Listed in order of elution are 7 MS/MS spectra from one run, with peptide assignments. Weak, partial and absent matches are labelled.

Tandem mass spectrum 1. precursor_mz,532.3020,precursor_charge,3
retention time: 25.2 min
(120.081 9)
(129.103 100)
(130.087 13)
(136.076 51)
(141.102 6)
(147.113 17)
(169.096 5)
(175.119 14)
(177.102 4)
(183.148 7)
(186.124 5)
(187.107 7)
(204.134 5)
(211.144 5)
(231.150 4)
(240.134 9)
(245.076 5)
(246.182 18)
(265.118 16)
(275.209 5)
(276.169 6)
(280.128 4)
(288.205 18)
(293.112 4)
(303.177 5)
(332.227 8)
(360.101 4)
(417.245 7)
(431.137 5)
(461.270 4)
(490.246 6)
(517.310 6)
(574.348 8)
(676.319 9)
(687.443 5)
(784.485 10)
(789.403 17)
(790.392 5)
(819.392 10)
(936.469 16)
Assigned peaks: {"147.11": "y(1)", "332.23": "y(2)", "461.27": "y(3)", "574.35": "y(4)", "687.44": "y(5)", "784.49": "y(6)", "293.11": "b(2)", "129.10": "y(1)-H2O", "130.09": "y(1)-NH3", "265.12": "a(2)", "120.08": "Imm-F", "136.08": "Imm-Y"}
ID: YEKFDKPLIEK[Carbamidomethyl]K (confidence 65%); else YEKFDKPLIE[Carbamidomethyl]KK (confidence 10%); else none of these (confidence 25%)
The fragments leave the site open.

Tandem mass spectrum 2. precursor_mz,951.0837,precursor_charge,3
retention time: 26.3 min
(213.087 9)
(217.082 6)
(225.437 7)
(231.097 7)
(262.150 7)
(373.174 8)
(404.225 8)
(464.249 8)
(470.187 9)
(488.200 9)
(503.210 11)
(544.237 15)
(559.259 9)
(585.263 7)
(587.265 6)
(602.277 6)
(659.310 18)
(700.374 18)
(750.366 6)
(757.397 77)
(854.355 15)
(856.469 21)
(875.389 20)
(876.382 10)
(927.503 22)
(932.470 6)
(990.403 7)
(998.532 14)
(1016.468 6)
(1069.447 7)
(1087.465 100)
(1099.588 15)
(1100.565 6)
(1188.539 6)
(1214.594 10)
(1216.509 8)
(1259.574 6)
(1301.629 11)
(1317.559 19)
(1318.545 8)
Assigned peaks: {"503.21": "y(5)", "659.31": "y(6)", "875.39": "y(8)", "990.40": "y(9)", "1087.47": "y(10)", "544.24": "y(10)++", "1216.51": "y(11)", "1317.56": "y(12)", "373.17": "b(4)", "488.20": "b(5)", "587.27": "b(6)", "1016.47": "b(10)", "559.26": "b(11)++", "1188.54": "b(12)", "1259.57": "b(13)", "217.08": "y(2)-NH3", "1069.45": "y(10)-H2O", "470.19": "b(5)-H2O", "213.09": "int. PD", "231.10": "int. ET", "585.26": "int. PDTDR"}
ID: TGVDDVKADDTAAGSETEPDTDRPGDQS via the M+2 peak (confidence 99%)

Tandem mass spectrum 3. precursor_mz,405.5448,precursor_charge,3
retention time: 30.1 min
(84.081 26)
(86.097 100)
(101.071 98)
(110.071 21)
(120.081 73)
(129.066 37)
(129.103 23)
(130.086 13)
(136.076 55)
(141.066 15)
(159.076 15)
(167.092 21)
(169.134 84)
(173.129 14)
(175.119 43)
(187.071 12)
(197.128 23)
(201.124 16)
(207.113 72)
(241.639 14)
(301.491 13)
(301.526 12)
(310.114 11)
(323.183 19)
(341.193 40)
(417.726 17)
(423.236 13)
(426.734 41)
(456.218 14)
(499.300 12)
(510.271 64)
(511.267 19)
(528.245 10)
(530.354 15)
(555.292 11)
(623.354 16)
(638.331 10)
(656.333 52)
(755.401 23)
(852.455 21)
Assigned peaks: {"341.19": "y(2)", "456.22": "y(3)", "555.29": "y(4)", "656.33": "y(5)", "755.40": "y(6)", "852.46": "y(7)", "426.73": "y(7)++", "129.07": "b(2)", "129.10": "y(1)-H2O", "130.09": "y(1)-NH3", "323.18": "y(2)-H2O", "638.33": "y(5)-H2O", "417.73": "y(7)-H2O++", "101.07": "a(2)", "84.08": "Imm-K-NH3", "110.07": "Imm-H", "120.08": "Imm-F"}
ID: GASFPVTVDH[Carbamidomethyl]K (confidence 75%); else none of these (confidence 25%)

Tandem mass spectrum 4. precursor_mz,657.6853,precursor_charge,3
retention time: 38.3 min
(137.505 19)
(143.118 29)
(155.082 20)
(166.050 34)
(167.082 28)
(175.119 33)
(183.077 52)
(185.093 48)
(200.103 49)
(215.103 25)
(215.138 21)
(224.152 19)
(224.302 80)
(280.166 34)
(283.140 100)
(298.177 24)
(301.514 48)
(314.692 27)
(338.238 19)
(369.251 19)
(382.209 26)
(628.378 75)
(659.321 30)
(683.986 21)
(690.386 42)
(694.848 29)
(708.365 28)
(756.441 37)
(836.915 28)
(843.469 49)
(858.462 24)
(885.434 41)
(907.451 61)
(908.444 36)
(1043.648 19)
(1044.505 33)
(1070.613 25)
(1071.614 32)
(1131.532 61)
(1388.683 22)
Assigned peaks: {"175.12": "y(1)", "628.38": "y(5)", "314.69": "y(5)++", "756.44": "y(7)", "843.47": "y(8)", "1070.61": "y(11)", "708.37": "y(14)++", "1071.61": "y(11) 13C"}
ID: SAPSLVDETGGLSGAPVKER via the M+1 peak (confidence 90%)

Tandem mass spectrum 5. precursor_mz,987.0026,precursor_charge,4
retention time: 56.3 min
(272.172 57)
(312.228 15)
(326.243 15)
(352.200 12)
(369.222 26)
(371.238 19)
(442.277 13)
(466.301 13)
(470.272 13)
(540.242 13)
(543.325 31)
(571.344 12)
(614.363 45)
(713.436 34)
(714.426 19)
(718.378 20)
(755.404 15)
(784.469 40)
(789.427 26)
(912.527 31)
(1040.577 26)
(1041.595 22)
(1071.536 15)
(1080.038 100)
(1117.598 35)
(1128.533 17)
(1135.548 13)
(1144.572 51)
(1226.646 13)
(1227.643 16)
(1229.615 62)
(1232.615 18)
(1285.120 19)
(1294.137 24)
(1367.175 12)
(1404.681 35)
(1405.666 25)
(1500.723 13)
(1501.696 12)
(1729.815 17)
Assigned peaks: {"272.17": "y(2)", "369.22": "y(3)", "470.27": "y(4)", "718.38": "y(6)", "789.43": "y(7)", "1117.60": "y(11)", "1232.62": "y(12)", "1404.68": "y(14)", "1080.04": "y(21)++", "1144.57": "y(22)++", "1229.62": "y(24)++", "1367.18": "y(26)++", "312.23": "b(3)", "571.34": "b(6)", "352.20": "y(3)-NH3", "1501.70": "y(15)-H2O", "1071.54": "y(21)-NH3++", "1135.55": "y(22)-H2O++", "1285.12": "y(25)-NH3++", "466.30": "b(5)-H2O", "1405.67": "b(28)-NH3++", "371.24": "int. TIR", "442.28": "int. ATIR", "540.24": "int. PDAAGQ"}
ID: IVVTASPDAAGQTFQGIEPTATIRN[Deamidated]GDDGSAIATFTPPR via the M+1 peak (confidence 90%)

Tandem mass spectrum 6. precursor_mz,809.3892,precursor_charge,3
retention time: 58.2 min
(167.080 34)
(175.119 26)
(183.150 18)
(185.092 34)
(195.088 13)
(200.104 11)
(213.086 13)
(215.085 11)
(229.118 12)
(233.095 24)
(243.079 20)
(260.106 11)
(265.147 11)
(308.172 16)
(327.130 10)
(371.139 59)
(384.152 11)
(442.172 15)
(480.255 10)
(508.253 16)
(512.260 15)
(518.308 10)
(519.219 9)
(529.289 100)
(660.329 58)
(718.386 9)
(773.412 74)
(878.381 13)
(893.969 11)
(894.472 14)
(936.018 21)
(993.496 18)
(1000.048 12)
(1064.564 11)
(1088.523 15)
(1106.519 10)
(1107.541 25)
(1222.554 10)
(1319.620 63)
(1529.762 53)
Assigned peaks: {"175.12": "y(1)", "529.29": "y(4)", "265.15": "y(4)++", "660.33": "y(5)", "773.41": "y(6)", "993.50": "y(8)", "1107.54": "y(9)", "1319.62": "y(11)", "1529.76": "y(13)", "1106.52": "b(10)", "512.26": "y(4)-NH3", "243.08": "b(2)-H2O", "371.14": "b(3)-H2O", "442.17": "b(4)-H2O", "878.38": "b(8)-H2O", "1088.52": "b(10)-H2O", "233.10": "a(2)", "185.09": "int. PD-CO", "195.09": "int. GH", "200.10": "int. QA", "213.09": "int. PD", "260.11": "int. MQ", "308.17": "int. LGH", "327.13": "int. PDN", "384.15": "int. PDNG"}
ID: EMQAELGHPIPDNGYLMPWAR via the M+1 peak (confidence 60%); else EMQAELGHPLPDNGYLMPWAR via the M+1 peak (confidence 30%)
These differ only by I and L, which have the same mass.

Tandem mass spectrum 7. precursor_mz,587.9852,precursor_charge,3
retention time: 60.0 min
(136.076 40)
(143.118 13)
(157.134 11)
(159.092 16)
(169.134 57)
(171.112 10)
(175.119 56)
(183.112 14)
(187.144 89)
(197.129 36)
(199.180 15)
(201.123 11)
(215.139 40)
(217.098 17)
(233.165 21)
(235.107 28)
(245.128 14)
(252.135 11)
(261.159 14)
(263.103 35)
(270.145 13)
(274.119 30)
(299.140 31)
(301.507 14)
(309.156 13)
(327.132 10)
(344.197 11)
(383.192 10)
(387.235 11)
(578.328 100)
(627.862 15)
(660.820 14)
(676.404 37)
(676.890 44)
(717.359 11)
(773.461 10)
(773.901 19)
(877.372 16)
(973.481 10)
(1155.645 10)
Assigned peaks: {"175.12": "y(1)", "773.46": "y(6)", "387.24": "y(6)++", "1155.65": "y(10)", "578.33": "y(10)++", "627.86": "y(11)++", "263.10": "b(2)", "235.11": "a(2)", "344.20": "int. FPV", "383.19": "int. PVAD"}
ID: FDFPVPVADVTELRR via the M+1 peak (confidence 90%)

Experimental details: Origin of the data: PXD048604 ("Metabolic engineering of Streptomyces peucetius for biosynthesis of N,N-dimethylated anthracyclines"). The biological source of the sample is Streptomyces peucetius subsp. caesius. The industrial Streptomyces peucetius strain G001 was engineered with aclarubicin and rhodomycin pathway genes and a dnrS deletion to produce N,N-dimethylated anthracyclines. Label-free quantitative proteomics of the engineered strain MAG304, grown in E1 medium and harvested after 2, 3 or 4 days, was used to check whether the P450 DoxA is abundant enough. Enzyme used for proteolysis: trypsin. Instrument: Q Exactive HF; fragmentation: HCD.